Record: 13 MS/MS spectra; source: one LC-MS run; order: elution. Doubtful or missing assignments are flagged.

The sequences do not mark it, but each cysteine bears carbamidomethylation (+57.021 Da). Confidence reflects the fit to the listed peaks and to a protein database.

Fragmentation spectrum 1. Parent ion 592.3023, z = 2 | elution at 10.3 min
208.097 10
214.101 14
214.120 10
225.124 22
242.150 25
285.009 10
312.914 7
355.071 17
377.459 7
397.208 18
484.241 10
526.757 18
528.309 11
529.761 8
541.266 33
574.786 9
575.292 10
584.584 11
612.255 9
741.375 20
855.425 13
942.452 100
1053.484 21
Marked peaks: 397.208 is y3+ +SYK; 484.241 is y4+ +S; 541.266 is y5+ +G; 741.375 is y6+ +K[Lactyl]; 855.425 is y7+ +N; 942.452 is y8+ +S; 242.150 is b2+ +IQ; 1053.484 is y9-NH3+; 526.757 is y9-H2O++; 225.124 is b2-NH3+
Suggested sequence: IQSNK[Lactyl]GSSYK
Reliability: highly likely
Theoretical neutral mass: 1182.5881 Da
Intensity explained: 68%
From protein: Dual E2 ubiquitin-conjugating enzyme/E3 ubiquitin-protein ligase BIRC6 (BIRC6, Q9NR09)

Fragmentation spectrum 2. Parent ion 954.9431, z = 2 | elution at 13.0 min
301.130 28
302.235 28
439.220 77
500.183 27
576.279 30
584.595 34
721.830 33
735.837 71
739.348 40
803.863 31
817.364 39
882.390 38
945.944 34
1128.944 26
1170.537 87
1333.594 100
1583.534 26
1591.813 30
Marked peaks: no assignments
Suggested sequence: none found

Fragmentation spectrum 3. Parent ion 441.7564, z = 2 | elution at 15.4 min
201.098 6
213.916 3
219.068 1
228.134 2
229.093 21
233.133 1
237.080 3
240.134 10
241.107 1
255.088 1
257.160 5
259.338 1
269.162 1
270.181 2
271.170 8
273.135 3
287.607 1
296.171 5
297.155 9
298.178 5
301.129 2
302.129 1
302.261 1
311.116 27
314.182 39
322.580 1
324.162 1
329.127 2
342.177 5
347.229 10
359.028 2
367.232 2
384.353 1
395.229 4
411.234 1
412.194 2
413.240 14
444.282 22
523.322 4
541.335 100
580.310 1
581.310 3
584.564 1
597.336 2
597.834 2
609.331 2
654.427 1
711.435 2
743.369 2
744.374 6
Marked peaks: 347.229 is y2+ +K[Lactyl]K; 444.282 is y3+ +P; 541.335 is y4+ +P; 271.170 is y4++; 711.435 is y6+ +GL; 229.093 is b4+; 342.177 is b5+ +L; 523.322 is y4-H2O+; 201.098 is a4+; 314.182 is a5+; 228.134 is internal GGL; 270.181 is internal PK[Lactyl]-CO; 298.178 is internal PK[Lactyl]; 395.229 is internal PPK[Lactyl]
Suggested sequence: GGGGLPPK[Lactyl]K
Reliability: more likely than not
Competing matches: GGGGLPPKK[Lactyl] (less likely)
Same sequence; the site is what is uncertain.

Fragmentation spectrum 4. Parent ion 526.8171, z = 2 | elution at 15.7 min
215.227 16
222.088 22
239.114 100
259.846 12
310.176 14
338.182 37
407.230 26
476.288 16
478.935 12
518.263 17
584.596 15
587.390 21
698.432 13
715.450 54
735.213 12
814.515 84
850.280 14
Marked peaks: 587.390 is y4+; 715.450 is y5+ +Q; 814.515 is y6+ +V; 476.288 is y7++ +H; 239.114 is b2+ +TH; 338.182 is b3+ +V; 698.432 is y5-NH3+
Suggested sequence: THVQVIK[Lactyl]R
Reliability: highly likely
Theoretical neutral mass: 1051.6138 Da
Intensity explained: 67%
From protein: Histone deacetylase 7 (HDAC7, Q8WUI4)

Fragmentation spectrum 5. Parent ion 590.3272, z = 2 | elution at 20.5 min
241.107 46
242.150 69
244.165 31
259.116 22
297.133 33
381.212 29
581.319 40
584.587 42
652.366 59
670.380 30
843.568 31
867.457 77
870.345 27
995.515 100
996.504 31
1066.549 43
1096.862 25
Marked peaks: 381.212 is y3+ +AYK; 652.366 is y5+ +AK[Lactyl]; 867.457 is y7+ +SQ; 995.515 is y9+ +GA; 1066.549 is y10+ +A; 242.150 is b3+ +LAG
Suggested sequence: LAGASQAK[Lactyl]AYK
Reliability: highly likely
Theoretical neutral mass: 1178.6295 Da
Intensity explained: 51%
From protein: SH3 domain-containing protein 19 (SH3D19, Q5HYK7)

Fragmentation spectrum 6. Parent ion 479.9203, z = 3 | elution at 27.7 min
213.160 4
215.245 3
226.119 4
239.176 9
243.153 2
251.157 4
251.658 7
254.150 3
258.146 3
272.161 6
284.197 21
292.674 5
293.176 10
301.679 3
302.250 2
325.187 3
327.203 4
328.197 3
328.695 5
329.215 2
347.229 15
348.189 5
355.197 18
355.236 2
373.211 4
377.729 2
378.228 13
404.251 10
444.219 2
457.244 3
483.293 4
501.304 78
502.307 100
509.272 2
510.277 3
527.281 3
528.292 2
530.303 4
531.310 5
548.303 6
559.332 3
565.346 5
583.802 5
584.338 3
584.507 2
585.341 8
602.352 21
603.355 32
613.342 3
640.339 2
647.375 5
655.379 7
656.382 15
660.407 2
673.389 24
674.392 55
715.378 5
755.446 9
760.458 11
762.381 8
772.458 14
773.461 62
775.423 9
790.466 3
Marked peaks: no assignments
Suggested sequence: unidentified

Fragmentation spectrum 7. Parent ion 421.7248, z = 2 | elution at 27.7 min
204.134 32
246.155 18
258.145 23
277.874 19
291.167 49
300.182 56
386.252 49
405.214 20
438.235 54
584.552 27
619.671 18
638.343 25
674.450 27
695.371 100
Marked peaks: 204.134 is y2+ +GK; 291.167 is y3+ +S; 438.235 is y4+ +F; 638.343 is y5+ +K[Lactyl]; 695.371 is y6+ +G; 405.214 is b3+ +FGK[Lactyl]; 258.145 is internal GK[Lactyl]
Suggested sequence: FGK[Lactyl]FSGK
Reliability: highly likely
Theoretical neutral mass: 841.4334 Da
Intensity explained: 59%
From protein: Replication factor C subunit 1 (RFC1, P35251)

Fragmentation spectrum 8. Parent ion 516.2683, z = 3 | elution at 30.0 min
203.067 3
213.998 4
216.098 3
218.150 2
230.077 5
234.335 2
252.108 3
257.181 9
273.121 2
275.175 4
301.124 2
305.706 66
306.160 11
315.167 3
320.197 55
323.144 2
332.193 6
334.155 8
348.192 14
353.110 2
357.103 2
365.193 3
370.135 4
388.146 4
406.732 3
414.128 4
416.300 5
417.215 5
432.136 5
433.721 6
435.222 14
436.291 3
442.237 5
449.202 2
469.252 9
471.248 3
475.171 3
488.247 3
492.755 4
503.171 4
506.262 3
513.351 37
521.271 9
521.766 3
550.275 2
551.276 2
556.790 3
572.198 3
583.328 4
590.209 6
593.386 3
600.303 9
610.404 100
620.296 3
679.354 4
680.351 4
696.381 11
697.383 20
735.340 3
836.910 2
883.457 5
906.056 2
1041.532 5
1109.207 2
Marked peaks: 416.300 is y3+ +LKR; 513.351 is y4+ +P; 257.181 is y4++; 610.404 is y5+ +P; 305.706 is y5++; 406.732 is y7++ +SD; 492.755 is y9++ +GD; 1041.532 is y10+ +G; 521.271 is y10++; 556.790 is y11++ +A; 600.303 is y12++ +S; 348.192 is b2+ +K[Lactyl]F; 435.222 is b3+ +S; 506.262 is b4+ +A; 620.296 is b6+ +GG; 735.340 is b7+ +D; 593.386 is y5-NH3+; 417.215 is b3-H2O+; 488.247 is b4-H2O+; 320.197 is a2+; 203.067 is internal DS; 216.098 is internal SAG; 230.077 is internal GGD; 273.121 is internal SAGG; 436.291 is internal PPLK
Suggested sequence: K[Lactyl]FSAGGDSDPPLKR
Reliability: more likely than not

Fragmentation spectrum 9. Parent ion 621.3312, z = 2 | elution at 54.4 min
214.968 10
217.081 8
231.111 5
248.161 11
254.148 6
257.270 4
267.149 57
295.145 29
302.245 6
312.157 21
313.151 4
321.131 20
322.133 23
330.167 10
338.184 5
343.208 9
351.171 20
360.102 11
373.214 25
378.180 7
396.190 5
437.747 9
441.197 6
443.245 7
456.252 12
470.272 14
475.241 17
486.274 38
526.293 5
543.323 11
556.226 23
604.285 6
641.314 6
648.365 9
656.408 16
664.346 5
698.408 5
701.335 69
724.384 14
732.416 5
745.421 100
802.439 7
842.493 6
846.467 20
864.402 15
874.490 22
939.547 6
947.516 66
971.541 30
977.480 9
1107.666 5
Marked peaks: 648.365 is y5+; 745.421 is y6+ +P; 373.214 is y6++; 846.467 is y7+ +T; 947.516 is y8+ +T; 295.145 is b2+ +FF; 396.190 is b3+ +T; 343.208 is y3-H2O+; 543.323 is y4-H2O+; 378.180 is b3-H2O+; 267.149 is a2+
Suggested sequence: FFTTPSK[Lactyl]SVR
Reliability: about even

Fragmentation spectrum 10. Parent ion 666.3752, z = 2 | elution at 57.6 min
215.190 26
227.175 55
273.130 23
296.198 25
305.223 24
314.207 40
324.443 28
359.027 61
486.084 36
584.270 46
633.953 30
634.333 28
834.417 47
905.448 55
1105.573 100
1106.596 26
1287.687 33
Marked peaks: 634.333 is y5+; 834.417 is y7+ +AE; 905.448 is y8+ +A; 1105.573 is y10+ +SL; 227.175 is b2+ +IL; 314.207 is b3+ +S; 296.198 is b3-H2O+
Suggested sequence: ILSLAAEK[Lactyl]TADK
Reliability: less likely

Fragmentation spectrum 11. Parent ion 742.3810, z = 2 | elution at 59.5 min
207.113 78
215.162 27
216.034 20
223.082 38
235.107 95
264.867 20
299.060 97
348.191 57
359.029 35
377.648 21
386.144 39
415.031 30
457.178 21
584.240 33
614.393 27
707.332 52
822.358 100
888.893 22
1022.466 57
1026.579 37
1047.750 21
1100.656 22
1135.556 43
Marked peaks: 707.332 is y6+; 822.358 is y7+ +D; 1022.466 is y8+ +K[Lactyl]; 1135.556 is y9+ +L; 235.107 is b2+ +SF; 348.191 is b3+ +L; 207.113 is a2+
Suggested sequence: SFLLK[Lactyl]DSETSQR as its M+1 isotope
Reliability: about even

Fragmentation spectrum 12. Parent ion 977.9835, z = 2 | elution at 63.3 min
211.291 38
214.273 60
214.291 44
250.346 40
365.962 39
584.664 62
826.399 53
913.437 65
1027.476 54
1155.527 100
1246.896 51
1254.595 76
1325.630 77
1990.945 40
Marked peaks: 826.399 is y6+; 913.437 is y7+ +S; 1027.476 is y8+ +N; 1155.527 is y9+ +Q; 1254.595 is y10+ +V; 1325.630 is y11+ +A
Suggested sequence: SVWGSLAVQNSPK[Lactyl]GCHR
Reliability: about even

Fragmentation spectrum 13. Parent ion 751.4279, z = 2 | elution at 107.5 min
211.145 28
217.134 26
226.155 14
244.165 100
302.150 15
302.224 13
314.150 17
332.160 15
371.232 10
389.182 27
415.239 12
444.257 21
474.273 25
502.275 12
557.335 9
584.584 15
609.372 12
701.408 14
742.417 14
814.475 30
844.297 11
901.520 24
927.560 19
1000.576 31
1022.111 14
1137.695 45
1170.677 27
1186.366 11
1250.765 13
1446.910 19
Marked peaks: 244.165 is y2+ +PK; 701.408 is y6+; 901.520 is y7+ +K[Lactyl]; 1000.576 is y8+ +V; 557.335 is y9++ +I; 1170.677 is y10+ +G; 332.160 is b3+ +SPF; 389.182 is b4+ +G; 502.275 is b5+ +I; 226.155 is y2-H2O+; 314.150 is b3-H2O+; 474.273 is a5+; 742.417 is prec-H2O++; 211.145 is internal LP; 302.150 is internal PFG
Suggested sequence: SPFGIVK[Lactyl]ASWLPK
Reliability: more likely than not

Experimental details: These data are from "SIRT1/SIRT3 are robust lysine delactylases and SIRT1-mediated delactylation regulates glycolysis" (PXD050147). Species of origin: Homo sapiens. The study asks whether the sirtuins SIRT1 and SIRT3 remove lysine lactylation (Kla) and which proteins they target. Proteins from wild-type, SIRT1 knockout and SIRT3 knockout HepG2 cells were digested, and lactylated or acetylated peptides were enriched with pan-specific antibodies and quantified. The sample: strain: HepG2; material: cells; health: hepatoblastoma; genotype: SIRT1 knockout; extract: lysine lactylation peptide enrichment (pan anti-Kla). The peptides come from proteins digested with trypsin. Instrument: Q Exactive HF (fragmentation by HCD).